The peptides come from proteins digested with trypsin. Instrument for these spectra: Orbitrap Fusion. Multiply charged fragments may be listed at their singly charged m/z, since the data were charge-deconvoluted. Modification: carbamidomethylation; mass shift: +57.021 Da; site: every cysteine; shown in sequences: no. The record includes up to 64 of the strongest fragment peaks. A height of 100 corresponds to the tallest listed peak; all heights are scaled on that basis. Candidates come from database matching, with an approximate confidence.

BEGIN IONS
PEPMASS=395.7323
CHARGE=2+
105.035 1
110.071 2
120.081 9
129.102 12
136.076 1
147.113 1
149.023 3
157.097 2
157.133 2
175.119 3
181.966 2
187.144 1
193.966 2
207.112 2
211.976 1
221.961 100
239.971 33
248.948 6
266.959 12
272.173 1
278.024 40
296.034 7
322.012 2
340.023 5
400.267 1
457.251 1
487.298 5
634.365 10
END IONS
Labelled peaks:
120.081  Imm-F
129.102  a2
157.097  b2
175.119  y1
272.173  y2
400.267  y3
487.298  y4
634.365  y5
Assignment: GVFSKPR 0.99
Elemental formula: C36H59N11O9
Intensity explained: 16%
Order taken from the database: G1-V2